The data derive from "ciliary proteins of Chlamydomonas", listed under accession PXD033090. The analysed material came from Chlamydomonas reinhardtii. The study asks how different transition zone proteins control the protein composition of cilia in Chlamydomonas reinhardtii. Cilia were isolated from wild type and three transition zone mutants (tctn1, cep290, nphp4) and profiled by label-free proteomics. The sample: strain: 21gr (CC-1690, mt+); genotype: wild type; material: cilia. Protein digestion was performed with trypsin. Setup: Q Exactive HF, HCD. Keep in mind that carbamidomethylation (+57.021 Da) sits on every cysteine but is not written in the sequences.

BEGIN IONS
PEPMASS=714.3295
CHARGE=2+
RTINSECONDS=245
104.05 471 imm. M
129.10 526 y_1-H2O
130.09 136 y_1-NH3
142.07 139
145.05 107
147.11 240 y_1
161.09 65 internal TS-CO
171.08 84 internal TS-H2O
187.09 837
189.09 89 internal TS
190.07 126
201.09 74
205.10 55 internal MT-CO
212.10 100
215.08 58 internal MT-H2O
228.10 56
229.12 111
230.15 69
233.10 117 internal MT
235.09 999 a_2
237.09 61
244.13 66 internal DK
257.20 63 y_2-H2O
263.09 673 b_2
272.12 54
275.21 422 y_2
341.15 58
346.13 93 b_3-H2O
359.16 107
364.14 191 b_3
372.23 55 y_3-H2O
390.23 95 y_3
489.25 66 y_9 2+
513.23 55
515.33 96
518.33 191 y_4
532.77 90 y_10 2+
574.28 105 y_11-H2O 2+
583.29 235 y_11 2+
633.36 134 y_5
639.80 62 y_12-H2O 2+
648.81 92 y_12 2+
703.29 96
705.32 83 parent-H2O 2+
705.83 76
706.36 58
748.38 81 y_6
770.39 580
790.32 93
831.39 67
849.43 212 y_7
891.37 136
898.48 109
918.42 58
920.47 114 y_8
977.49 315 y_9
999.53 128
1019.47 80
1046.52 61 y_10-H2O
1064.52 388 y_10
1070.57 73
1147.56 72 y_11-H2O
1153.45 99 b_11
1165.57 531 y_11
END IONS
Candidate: MMTSGATDDKDKK
Confidence: 99%
Precursor error: +0.9 ppm; Backbone bonds with an ion: 12 of 12; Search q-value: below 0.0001; From protein: Calmodulin (P04352); Observed mass: 1426.644 Da; Order taken from the database: none
Likely co-fragmented peptide: ASAEATKPNQQQR (2+), giving b_4 359.16, y_6 770.39, y_7 898.48, y_8 999.53, y_9 1070.57